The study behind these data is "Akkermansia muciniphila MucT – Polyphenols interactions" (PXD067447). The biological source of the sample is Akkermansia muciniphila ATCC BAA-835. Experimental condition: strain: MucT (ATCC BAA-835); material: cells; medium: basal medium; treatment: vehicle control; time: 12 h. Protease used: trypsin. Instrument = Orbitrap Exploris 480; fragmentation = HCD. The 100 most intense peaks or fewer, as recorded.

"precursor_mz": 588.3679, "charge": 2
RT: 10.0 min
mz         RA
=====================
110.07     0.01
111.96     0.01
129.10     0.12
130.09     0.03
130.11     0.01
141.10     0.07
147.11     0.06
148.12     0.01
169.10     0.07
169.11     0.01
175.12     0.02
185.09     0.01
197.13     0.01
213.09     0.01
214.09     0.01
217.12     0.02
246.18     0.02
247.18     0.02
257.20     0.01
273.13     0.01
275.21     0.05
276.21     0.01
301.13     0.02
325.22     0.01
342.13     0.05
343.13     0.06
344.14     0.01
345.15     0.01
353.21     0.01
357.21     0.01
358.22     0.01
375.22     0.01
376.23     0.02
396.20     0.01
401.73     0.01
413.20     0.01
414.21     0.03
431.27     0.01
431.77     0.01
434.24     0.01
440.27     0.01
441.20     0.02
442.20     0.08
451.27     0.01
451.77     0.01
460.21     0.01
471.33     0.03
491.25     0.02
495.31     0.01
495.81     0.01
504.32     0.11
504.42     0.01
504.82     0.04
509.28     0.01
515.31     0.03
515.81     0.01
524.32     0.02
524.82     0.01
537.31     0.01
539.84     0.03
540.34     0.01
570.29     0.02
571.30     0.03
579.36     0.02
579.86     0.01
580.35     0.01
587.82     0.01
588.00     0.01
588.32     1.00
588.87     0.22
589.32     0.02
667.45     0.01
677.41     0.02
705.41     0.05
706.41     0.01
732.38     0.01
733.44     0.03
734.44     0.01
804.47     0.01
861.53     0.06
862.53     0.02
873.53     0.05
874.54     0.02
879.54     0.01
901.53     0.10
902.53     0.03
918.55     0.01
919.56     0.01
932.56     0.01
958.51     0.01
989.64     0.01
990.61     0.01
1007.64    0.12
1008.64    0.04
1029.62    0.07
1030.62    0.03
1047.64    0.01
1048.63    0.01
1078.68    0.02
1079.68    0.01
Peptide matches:
1) PAPSRPVPVKK, 99%
Theoretical neutral mass: 1174.7186 Da; Error: +2.2 ppm; Explained intensity: 40%; Cleavages seen: 7 of 10; Protein match: Translation initiation factor IF-2 (infB, B2UQQ3); Residues: 34-44; Measured neutral mass: 1174.721 Da
Marked peaks:
1007.64,y9
129.10,y1-18
504.32,y9^2+
901.53,b9
141.10,a2
169.10,b2
1029.62,b10
147.11,y1
705.41,b7
873.53,a9
275.21,y2
504.82,y9^2+ M+1
1008.64,y9 M+1
515.31,b10^2+
539.84,y10^2+
902.53,b9 M+1
130.09,y1-17
1030.62,b10 M+1
471.33,y4
1078.68,y10
677.41,a7
874.54,a9 M+1
579.36,prec-18^2+
706.41,b7 M+1
509.28,b5
495.81,y9-17^2+
451.27,b9^2+
579.86,prec-18^2+ M+1
325.22,int PVK
667.45,y6
540.34,y10^2+ M+1
990.61,y9-17
257.20,y2-18
1079.68,y10 M+1
401.73,b8^2+
353.21,b7^2+
130.11,y1-18 M+1
495.31,y9-18^2+
537.31,int PSRPV
185.09,int PS
148.12,y1 M+1
197.13,int PV
451.77,b9^2+ M+1
276.21,y2 M+1